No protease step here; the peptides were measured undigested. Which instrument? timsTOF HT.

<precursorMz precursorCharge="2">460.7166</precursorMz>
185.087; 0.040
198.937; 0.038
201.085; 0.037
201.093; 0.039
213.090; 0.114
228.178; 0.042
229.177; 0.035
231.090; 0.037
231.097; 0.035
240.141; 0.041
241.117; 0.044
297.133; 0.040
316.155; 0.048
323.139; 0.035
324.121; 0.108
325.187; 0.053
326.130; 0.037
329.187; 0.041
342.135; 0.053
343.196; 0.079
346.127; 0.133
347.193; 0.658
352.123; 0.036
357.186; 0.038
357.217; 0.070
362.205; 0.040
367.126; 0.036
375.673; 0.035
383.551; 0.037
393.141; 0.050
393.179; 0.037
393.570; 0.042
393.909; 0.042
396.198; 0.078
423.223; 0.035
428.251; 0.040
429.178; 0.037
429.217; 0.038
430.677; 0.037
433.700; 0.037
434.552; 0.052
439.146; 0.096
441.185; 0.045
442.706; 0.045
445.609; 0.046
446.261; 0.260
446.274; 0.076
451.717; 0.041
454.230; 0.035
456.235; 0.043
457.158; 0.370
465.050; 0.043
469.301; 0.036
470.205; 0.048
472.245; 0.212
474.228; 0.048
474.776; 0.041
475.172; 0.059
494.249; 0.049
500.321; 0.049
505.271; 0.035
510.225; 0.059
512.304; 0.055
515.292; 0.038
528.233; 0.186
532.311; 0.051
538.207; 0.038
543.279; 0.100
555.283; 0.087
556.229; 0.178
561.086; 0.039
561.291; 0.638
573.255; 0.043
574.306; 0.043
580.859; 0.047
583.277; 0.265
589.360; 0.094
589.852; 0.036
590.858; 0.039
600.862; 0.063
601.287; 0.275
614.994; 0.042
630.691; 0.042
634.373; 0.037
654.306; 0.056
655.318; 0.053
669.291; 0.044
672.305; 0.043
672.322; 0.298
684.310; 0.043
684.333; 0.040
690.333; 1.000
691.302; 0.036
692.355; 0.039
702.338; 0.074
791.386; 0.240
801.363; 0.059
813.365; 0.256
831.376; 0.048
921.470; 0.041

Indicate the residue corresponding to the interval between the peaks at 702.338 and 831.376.
The separation is 129.038, consistent with glutamate (E) at residue mass 129.043.

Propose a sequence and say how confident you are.
ETEDVKEA 0.99

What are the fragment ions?
690.333 y6
347.193 y3
561.291 y5
457.158 b4-H2O
672.322 y6-H2O
446.261 y4
813.365 b7-H2O
791.386 y7
472.245 int EDVK
556.229 b5-H2O
346.127 int TED
213.090 b2-H2O
543.279 y5-H2O
343.196 int DVK
396.198 y7++
702.338 b6
357.217 int VKE
475.172 b4
342.135 b3-H2O
831.376 b7
684.310 b6-H2O
329.187 y3-H2O
451.717 p-H2O++
428.251 y4-H2O
201.085 y2-H2O
231.097 b2

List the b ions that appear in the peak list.
b2, b4, b6 and b7.